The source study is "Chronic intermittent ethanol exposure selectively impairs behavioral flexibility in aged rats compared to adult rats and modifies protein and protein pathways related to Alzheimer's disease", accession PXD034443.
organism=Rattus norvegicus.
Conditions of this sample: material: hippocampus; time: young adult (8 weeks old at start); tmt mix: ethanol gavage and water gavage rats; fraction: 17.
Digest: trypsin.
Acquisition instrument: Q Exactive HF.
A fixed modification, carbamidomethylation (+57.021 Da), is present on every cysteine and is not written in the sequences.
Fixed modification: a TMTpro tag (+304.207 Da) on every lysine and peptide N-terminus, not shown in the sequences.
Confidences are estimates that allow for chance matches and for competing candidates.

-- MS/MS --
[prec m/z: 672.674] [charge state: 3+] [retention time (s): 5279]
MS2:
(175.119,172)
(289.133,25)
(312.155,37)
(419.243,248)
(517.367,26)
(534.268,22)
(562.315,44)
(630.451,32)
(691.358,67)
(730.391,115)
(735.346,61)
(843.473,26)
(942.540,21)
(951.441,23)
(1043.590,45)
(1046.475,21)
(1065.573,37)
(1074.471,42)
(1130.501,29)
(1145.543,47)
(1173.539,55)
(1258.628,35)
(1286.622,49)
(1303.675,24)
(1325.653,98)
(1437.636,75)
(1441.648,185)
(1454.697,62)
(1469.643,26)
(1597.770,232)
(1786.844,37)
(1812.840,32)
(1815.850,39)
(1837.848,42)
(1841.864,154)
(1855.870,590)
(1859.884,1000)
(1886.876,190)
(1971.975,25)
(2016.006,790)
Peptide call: GAEEMETVIPVDIMR, carrying a sodium ion in place of a proton (+21.982 Da) at an undetermined site
Certainty: 90%
Lower-ranked matches: -
Protein: Parkinson disease protein 7 homolog (Park7, O88767)
Residues: 13-27
Protein's organism: Rattus norvegicus
Precursor neutral mass: 2015.000 Da
Fragment annotation: 175.119 y1, 419.243 y3, 534.268 y4, 730.391 y6, 843.473 y7, 942.540 y8, 1043.590 y9, 1325.653 y11, 1454.697 y12, 562.315 b3, 691.358 b4, 1074.471 b7, 1173.539 b8, 1286.622 b9, 1597.770 b12, 289.133 y2-NH3, 1046.475 a7, 1145.543 a8, 1258.628 a9, 2016.006 p, 312.155 int. PVD